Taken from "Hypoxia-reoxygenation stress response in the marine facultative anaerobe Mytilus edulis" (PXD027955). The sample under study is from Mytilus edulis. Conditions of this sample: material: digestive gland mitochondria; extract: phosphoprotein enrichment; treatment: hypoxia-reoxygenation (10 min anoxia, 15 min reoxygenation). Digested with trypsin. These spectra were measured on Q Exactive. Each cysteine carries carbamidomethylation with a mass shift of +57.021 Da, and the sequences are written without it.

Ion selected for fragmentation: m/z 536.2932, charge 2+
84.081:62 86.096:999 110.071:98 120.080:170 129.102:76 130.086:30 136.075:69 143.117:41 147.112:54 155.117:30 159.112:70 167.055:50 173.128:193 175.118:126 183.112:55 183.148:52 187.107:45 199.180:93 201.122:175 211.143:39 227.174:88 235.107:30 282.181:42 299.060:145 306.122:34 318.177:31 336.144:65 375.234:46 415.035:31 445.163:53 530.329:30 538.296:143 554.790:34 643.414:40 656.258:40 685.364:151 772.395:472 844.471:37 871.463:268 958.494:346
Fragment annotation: 86.10 -> imm L/I; 120.08 -> imm F; 136.08 -> imm Y; 159.11 -> internal SV-CO; 173.13 -> a2; 175.12 -> y1; 183.11 -> b2-H2O; 187.11 -> internal SV; 201.12 -> b2; 235.11 -> internal SF; 282.18 -> b3-H2O; 375.23 -> y3; 538.30 -> y4; 685.36 -> y5; 772.40 -> y6; 871.46 -> y7; 958.49 -> y8
Candidate: ISVSFYSIR (0.99)
Molecular formula: C50H78N12O14; Theoretical neutral mass: 1070.5760 Da; Cleavages seen: 7 of 8; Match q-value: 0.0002; Measured neutral mass: 1070.572 Da; Stretches of unproven order: S7-I8